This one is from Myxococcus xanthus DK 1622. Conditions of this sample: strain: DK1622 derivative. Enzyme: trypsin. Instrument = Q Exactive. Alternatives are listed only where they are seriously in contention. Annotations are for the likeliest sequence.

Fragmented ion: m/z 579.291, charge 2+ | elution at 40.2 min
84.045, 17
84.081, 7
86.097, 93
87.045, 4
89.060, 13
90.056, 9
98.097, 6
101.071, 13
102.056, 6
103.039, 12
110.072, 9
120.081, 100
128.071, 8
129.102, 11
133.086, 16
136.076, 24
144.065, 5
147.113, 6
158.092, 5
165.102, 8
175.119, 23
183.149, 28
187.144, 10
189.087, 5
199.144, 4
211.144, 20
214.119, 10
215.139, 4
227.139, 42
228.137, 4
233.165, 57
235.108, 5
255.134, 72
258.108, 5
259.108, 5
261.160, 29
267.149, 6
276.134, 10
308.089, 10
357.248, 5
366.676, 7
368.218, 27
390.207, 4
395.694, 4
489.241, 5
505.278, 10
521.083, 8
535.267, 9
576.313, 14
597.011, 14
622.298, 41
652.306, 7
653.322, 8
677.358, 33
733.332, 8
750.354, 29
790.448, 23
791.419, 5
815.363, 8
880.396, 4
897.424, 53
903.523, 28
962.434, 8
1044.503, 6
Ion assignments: y1 175.119, y4 535.267, y5 622.298, y6 750.354, y7 897.424, y8 1044.503, b2 261.160, y1-17 158.092, y6-17 733.332, y6-18^2 366.676, y7-17 880.396, a2 233.165, int. FQ 276.134, imm. Q-17 84.045, imm. L/I 86.097, imm. Q 101.071, imm. F 120.081
Top hit: LFFQSSC(cam)LR
Conf.: 99%
Modified residues: carbamidomethylation on C7; Chemical formula: C52H80N14O14S; Share of listed intensity explained: 46%; Protein: Lipoprotein (MXAN_3992, Q1D5A1); Species: Myxococcus xanthus; Observed mass: 1156.567 Da